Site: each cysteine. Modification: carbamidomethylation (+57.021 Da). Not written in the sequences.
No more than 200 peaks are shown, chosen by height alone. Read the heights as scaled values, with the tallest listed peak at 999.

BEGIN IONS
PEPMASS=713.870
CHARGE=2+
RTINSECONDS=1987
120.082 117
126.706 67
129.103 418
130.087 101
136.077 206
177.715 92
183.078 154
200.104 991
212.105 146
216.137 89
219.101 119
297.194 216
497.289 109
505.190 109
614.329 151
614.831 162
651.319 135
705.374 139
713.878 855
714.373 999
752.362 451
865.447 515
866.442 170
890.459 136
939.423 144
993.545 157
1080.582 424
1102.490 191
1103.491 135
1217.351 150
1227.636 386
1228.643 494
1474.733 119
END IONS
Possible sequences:
  AQFSKLTNNFEK	90%
Modified residues: none
Molecular formula: C64H99N17O20
Intensity explained: 78%
Backbone bonds with an ion: 7 of 11
Neutral mass: 1425.725 Da
Residues whose order the peaks leave open: A1-Q2, N9-K12
Annotated peaks: y5 651.319, y6 752.362, y7 865.447, y8 993.545, y9 1080.582, y10 1227.636, y10^2 614.329, b2 200.104, b8 890.459, y1-H2O 129.103, y1-NH3 130.087, b2-NH3 183.078, precursor-NH3^2 705.374, precursor^2 713.878, internal-SK 216.137, F immonium 120.082, y10^2 13C 614.831, precursor^2 13C 714.373, y10 13C 1228.643

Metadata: Sample source (organism): Homo sapiens. Enzyme used for proteolysis: trypsin. The experiment used HCD for fragmentation.